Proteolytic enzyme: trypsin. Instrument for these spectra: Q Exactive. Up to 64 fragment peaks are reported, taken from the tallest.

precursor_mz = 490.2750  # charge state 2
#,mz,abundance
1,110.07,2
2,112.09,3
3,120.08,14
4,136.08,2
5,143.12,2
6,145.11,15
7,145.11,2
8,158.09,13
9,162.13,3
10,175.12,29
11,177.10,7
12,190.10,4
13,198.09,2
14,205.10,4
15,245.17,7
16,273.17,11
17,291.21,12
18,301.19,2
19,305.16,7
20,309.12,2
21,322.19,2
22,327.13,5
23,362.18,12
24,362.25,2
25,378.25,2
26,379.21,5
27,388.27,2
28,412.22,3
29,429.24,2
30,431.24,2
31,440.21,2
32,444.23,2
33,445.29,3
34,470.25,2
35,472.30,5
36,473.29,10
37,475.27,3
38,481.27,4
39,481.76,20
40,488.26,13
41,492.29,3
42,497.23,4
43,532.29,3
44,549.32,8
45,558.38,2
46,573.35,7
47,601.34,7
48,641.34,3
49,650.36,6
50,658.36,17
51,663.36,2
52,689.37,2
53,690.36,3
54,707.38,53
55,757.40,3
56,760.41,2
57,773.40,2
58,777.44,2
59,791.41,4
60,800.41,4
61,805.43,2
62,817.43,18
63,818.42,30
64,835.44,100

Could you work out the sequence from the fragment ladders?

For precursor m/z 490.2750 and charge 2+: neutral mass 978.535 Da.

y ladder, read from the C-terminal end, beginning with water plus a proton (19.018):
y1 175.12: +156.10 = R
y2 322.19: +147.07 = F
y3 379.21: +57.02 = G
y4 492.29: +113.08 = L/I
y5 549.32: +57.03 = G
y6 650.36: +101.04 = T
y7 707.38: +57.02 = G
Subtracting the last y ion from MH+: 272.16 = Q with the terminal +144.10

In the b series, reading runs from the N-terminus and begins at a proton (1.007):
b1 273.17: +272.16 = Q with the terminal +144.10
b3 431.24: +158.07 = a gap consistent with A + S, or G + T
b4 488.26: +57.02 = G
b5 601.34: +113.08 = L/I
b6 658.36: +57.02 = G
b7 805.43: +147.07 = F
MH+ less water exceeds the last b ion by 156.10, corresponding to R

Match = (+144.10)-QGTGLGFR, mass (calc.) = 978.537 Da. These steps cannot tell L from I.

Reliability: 99%
Fragment assignments:
707.38 → y7
175.12 → y1
481.76 → parent-NH3 2+
658.36 → b6
145.11 → whole tag
120.08 → imm F
158.09 → y1-NH3
488.26 → b4
362.18 → y3-NH3
273.17 → b1
549.32 → y5
601.34 → b5
305.16 → y2-NH3
177.10 → internal GF-CO
573.35 → a5
245.17 → a1
650.36 → y6
379.21 → y3
205.10 → internal GF
481.27 → parent-H2O 2+
690.36 → y7-NH3
532.29 → y5-NH3
641.34 → b6-NH3
475.27 → y4-NH3
112.09 → imm R-NH3
492.29 → y4
689.37 → y7-H2O
777.44 → a7
431.24 → b3
322.19 → y2
470.25 → b4-H2O
805.43 → b7